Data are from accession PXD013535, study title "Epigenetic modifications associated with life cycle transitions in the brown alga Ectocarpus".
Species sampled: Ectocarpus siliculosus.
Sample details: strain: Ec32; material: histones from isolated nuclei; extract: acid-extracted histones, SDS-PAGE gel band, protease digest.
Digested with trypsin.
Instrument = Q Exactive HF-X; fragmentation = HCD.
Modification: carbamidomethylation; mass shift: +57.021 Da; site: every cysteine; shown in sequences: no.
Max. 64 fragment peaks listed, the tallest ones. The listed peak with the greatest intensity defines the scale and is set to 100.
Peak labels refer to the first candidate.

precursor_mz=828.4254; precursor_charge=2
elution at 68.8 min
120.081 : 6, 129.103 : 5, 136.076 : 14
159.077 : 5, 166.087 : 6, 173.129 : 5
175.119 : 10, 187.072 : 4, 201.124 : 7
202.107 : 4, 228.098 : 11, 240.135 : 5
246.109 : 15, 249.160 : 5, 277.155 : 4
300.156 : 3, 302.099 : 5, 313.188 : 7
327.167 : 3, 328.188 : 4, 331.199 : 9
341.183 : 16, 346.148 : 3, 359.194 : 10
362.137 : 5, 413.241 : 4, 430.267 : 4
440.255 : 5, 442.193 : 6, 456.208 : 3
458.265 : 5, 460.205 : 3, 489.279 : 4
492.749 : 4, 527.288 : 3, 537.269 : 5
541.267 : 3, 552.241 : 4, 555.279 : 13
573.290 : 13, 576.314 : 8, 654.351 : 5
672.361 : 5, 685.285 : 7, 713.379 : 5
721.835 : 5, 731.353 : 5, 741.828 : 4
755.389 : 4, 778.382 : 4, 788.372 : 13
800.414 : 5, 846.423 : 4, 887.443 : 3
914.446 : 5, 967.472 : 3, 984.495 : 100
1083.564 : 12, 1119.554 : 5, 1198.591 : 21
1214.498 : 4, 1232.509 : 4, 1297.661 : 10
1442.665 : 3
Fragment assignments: y_1 +R at 175.119 | y_6 at 731.353 | y_7 +G at 788.372 | y_8 +V at 887.443 | y_9 +P at 984.495 | y_9²⁺ at 492.749 | y_10 +V at 1083.564 | y_11 +D at 1198.591 | y_12 +V at 1297.661 | b_2 +TG at 159.077 | b_3 +S at 246.109 | b_4 +I at 359.194 | b_5 +V at 458.265 | b_6 +D at 573.290 | b_7 +V at 672.361 | y_9-NH3 at 967.472 | b_3-H2O at 228.098 | b_4-H2O at 341.183 | b_5-H2O at 440.255 | b_6-H2O at 555.279 | b_7-H2O at 654.351 | a_4 at 331.199 | a_5 at 430.267 | internal SI-CO at 173.129 | internal SI at 201.124 | internal IVD at 328.188
Top candidate: TGSIVDVPVGPECLGR
Confidence in the match: 0.99
Modified residues: only the fixed ones; Monoisotopic mass: 1654.8349 Da; Error: +0.8 ppm; Bond coverage: 10 of 15